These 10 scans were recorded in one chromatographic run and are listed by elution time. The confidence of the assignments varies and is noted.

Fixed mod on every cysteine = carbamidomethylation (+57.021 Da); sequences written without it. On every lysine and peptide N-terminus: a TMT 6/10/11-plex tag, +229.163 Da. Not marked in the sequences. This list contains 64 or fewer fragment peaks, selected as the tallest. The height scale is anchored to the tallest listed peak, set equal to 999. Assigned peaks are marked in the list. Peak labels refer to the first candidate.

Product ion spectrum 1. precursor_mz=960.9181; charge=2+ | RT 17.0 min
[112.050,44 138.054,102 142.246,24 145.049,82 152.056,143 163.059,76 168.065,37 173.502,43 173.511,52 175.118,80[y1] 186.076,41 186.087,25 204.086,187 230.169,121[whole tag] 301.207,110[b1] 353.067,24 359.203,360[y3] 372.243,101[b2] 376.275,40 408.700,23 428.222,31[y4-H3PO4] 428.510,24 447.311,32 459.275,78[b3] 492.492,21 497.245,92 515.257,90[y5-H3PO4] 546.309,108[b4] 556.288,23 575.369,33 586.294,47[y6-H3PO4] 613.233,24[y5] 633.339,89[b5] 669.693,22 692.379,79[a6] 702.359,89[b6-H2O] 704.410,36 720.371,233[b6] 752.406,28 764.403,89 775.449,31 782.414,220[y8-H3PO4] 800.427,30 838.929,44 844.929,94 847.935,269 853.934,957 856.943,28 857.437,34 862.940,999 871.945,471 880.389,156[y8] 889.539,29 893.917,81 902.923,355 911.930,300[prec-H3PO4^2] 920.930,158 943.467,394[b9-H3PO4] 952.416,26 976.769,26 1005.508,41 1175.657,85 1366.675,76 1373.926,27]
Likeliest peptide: AASSSSPGS[Phospho]PVASS[Phospho]PSR
ID confidence: highly likely
PTMs: phosphorylation on S9 and phosphorylation on S14

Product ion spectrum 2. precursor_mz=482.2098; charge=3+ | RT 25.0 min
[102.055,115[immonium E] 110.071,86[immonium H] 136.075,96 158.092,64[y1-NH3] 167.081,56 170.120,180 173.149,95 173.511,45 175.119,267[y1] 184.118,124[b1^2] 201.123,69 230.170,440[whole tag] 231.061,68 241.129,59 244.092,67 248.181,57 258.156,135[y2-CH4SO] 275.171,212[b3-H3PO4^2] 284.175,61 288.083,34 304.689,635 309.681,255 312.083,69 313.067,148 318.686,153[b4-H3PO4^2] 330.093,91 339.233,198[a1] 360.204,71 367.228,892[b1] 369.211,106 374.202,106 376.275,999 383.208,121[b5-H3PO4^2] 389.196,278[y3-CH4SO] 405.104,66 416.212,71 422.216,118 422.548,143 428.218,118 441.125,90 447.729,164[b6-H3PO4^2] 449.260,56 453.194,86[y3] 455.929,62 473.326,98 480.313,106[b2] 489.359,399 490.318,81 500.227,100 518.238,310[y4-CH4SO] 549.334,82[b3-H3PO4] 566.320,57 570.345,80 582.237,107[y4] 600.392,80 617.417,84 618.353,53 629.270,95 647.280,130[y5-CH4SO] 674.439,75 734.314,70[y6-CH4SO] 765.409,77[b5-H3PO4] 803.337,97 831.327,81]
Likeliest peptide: HLS[Phospho]SEEMM[Oxidation]R
ID confidence: more likely than not
Alternative assignments: HLSS[Phospho]EEMM[Oxidation]R (less likely); HLSS[Phospho]EEM[Oxidation]MR (less likely)

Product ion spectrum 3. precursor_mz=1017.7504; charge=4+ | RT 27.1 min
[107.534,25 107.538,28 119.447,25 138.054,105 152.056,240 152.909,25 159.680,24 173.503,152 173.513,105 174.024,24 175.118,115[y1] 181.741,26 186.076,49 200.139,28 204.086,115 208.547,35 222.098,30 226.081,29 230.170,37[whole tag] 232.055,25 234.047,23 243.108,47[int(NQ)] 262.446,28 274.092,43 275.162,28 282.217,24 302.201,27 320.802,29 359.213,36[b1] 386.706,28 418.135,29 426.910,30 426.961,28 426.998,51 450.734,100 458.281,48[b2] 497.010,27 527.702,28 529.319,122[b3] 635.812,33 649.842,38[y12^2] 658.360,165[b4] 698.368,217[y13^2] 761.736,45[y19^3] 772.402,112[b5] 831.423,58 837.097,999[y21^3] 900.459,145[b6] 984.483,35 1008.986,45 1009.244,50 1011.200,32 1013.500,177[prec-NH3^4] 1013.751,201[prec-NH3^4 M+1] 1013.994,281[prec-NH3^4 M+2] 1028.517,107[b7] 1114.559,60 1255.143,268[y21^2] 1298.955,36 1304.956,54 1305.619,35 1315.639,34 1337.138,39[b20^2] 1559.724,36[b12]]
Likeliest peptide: EVAENQQNQSSDPEEEKGSQPPPAAESQSSLRR
ID confidence: highly likely
PTMs: only the fixed ones

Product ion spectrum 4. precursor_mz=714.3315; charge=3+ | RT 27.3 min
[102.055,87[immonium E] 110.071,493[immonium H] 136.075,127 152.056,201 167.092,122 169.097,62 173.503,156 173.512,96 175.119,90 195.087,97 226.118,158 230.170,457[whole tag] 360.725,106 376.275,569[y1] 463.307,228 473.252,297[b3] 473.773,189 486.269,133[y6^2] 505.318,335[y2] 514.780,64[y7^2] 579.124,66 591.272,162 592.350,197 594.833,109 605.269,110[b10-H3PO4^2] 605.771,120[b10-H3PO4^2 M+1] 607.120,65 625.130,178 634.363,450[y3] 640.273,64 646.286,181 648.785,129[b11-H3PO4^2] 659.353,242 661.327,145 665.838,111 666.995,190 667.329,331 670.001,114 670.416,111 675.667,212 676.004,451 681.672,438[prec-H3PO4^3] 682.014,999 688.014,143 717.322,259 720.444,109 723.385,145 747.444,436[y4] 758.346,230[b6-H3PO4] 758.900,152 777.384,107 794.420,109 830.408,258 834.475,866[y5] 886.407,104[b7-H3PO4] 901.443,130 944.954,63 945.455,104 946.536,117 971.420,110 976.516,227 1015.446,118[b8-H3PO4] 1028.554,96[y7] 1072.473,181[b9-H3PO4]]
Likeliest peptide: AGDTS[Phospho]DQEGHSLEEK
ID confidence: more likely than not
Alternative assignments: AGDT[Phospho]SDQEGHSLEEK (less likely)

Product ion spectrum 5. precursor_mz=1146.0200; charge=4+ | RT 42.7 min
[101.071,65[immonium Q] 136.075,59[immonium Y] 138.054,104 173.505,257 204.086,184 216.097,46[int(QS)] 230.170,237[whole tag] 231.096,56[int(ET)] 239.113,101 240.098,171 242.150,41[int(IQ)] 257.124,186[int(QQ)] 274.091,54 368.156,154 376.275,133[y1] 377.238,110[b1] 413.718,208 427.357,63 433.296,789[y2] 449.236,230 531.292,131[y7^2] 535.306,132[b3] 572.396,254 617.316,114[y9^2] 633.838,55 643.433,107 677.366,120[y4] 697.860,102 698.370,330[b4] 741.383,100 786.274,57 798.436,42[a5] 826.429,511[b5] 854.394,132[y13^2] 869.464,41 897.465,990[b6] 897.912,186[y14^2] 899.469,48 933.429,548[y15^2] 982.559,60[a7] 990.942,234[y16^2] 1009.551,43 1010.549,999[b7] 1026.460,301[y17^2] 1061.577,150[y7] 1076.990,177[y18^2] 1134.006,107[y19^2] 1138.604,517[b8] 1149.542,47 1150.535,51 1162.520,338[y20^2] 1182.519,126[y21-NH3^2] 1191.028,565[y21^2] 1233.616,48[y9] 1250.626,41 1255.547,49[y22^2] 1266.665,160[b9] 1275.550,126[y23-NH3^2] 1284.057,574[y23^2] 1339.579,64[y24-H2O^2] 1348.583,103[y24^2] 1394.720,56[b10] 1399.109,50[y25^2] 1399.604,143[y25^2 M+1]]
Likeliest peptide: FTGYQAIQQQSSSETEGEGGNTADASSEEEGDRVEEDGK
ID confidence: almost certain
PTMs: only the fixed ones

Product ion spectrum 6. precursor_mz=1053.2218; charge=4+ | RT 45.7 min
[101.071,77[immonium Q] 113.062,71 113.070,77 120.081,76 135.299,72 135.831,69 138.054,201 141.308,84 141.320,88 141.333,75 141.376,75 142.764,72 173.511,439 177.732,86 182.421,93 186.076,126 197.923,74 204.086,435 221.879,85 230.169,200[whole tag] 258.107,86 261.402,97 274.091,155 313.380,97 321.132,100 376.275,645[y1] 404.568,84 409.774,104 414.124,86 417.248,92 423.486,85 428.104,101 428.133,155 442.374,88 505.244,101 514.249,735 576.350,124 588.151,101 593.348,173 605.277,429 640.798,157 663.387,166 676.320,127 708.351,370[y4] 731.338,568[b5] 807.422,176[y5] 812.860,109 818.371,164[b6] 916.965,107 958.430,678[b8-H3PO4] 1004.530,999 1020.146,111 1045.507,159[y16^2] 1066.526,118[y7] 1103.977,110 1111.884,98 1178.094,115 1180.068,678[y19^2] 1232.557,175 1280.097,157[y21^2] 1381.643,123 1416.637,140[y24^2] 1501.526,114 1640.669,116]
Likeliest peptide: AAEDDSAS[Phospho]PPGAASDAEPGDEERPGLQVDCVVCGDK
ID confidence: highly likely
PTMs: phosphorylation on S8

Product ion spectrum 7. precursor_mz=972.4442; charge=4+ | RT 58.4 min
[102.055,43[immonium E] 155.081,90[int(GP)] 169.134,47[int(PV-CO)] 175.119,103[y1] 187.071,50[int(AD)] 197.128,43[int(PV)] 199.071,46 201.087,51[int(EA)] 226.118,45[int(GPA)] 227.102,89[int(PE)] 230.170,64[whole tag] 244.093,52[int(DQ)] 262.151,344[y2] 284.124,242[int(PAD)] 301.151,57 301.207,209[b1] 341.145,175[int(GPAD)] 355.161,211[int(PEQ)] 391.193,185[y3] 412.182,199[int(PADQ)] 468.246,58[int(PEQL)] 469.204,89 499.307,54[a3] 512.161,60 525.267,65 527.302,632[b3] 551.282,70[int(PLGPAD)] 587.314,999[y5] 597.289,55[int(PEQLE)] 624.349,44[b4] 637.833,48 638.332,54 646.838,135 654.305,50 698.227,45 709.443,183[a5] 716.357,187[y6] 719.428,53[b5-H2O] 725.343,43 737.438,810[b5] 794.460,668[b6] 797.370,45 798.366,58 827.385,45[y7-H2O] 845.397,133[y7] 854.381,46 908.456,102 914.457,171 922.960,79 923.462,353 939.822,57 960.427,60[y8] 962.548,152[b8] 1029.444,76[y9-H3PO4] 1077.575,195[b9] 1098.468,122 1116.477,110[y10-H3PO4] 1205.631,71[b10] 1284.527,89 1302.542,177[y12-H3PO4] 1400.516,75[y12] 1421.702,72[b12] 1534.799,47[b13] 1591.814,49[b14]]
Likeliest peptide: APEPLGPADQSELGPEQLEAEVGESS[Phospho]DEEPVESR
ID confidence: highly likely
Alternative assignments: APEPLGPADQSELGPEQLEAEVGES[Phospho]SDEEPVESR (less likely)
PTMs: phosphorylation on S26

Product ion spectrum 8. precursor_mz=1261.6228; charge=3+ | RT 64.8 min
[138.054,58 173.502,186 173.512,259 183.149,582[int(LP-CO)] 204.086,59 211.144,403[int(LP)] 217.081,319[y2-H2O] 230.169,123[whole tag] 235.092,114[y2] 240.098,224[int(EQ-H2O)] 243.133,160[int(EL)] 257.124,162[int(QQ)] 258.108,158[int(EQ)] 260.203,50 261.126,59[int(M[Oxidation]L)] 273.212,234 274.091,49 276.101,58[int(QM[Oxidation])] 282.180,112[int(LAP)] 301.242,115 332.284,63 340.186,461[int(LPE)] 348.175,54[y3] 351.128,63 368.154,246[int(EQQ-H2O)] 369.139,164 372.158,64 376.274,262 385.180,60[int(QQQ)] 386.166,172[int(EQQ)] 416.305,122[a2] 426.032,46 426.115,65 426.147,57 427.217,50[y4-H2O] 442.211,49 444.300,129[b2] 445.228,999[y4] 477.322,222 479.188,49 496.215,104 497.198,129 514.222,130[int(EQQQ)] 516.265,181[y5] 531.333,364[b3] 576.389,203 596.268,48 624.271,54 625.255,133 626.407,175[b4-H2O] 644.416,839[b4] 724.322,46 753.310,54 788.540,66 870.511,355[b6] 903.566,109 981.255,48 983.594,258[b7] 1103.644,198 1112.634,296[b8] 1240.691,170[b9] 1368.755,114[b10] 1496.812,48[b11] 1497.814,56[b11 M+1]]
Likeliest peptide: TLSLPELEQQQEQQQEQQQEQVQM[Oxidation]LAPLES
ID confidence: highly likely
PTMs: oxidation on M24

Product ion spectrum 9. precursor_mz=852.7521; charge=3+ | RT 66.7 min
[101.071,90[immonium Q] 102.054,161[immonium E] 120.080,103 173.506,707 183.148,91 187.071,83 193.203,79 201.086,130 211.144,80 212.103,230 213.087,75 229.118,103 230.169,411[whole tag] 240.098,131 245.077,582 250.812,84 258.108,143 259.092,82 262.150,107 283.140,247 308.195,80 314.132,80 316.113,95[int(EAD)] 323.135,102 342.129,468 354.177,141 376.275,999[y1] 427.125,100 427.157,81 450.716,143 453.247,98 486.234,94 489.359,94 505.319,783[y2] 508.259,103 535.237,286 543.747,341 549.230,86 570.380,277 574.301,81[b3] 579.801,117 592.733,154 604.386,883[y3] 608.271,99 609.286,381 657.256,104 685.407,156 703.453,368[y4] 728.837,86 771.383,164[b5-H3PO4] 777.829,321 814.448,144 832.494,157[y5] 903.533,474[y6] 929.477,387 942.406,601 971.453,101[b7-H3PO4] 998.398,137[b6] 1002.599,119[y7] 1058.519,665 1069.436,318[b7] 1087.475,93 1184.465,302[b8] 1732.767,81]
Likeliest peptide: SQES[Phospho]QEADEQLVAEVVEK
ID confidence: almost certain
PTMs: phosphorylation on S4

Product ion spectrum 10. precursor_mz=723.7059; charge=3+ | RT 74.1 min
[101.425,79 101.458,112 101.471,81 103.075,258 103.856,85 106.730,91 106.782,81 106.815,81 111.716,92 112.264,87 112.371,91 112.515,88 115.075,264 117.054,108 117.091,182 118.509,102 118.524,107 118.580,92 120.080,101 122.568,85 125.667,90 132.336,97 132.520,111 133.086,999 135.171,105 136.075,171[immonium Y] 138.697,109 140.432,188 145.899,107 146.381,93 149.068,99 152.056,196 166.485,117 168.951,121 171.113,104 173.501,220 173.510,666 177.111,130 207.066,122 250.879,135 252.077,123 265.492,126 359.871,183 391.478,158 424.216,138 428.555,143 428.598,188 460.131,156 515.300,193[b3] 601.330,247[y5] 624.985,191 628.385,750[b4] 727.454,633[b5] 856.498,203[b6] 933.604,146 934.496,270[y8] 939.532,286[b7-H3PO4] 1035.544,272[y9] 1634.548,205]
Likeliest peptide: LDGLVET[Phospho]PTGYIESLPR
ID confidence: almost certain
PTMs: phosphorylation on T7

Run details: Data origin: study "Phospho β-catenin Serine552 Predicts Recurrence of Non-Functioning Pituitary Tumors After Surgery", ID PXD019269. The sample comes from Homo sapiens. SDS lysis of frozen tumour tissue, pooling per subgroup, trypsin digestion, TMT 4-plex labelling, basic pH RP fractionation into 12 fractions, TiO2 phosphopeptide enrichment; nanoLC-MS/MS on Orbitrap Fusion/Velos, HCD, data-dependent. Conditions of this sample: material: pituitary tumour tissue; clinical group: non-functioning pituitary tumour; extract: TiO2 phosphopeptide enrichment; tmt channels: non-invasive/non-recurrent (126), invasive (127, 129), recurrent (130); fraction: bRPLC fraction 2. enzyme=trypsin. Ions fragmented via HCD.